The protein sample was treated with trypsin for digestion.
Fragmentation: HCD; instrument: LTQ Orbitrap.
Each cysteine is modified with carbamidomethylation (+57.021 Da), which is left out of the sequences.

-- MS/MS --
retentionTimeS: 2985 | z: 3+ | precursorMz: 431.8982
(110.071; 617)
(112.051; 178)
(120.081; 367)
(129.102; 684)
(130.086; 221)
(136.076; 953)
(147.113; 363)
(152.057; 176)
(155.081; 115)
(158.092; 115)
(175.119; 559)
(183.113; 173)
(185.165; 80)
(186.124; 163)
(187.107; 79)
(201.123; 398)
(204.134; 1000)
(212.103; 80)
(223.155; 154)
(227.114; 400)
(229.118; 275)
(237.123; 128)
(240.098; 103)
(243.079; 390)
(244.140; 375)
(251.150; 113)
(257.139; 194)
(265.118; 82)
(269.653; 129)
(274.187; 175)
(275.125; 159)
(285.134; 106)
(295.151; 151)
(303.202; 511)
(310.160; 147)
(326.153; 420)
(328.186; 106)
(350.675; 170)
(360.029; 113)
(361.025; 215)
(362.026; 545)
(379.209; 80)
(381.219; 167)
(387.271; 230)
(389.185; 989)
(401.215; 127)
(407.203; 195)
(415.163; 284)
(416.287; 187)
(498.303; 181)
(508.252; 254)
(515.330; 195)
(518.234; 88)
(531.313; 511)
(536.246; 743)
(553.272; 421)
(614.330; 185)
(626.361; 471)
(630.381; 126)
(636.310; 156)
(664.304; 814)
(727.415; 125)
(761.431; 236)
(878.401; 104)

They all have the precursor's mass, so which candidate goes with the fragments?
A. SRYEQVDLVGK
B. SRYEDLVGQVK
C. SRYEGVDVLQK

A, peptide SRYEQVDLVGK. Matches among the b and y ions: 11 for A, 4 for B and 4 for C.

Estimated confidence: 0.99
Peak labels:
y2: 204.13
Y immonium: 136.08
b5: 664.30
b4: 536.25
y1-18: 129.10
y3: 303.20
y5: 531.31
b2-17: 227.11
b2: 244.14
y1: 147.11
a4: 508.25
y1-17: 130.09
b3: 407.20
y4: 416.29
y2-18: 186.12
a5: 636.31
y6: 630.38
VDL internal: 328.19
b7: 878.40
b4-18: 518.23
a3: 379.21
y2-17: 187.11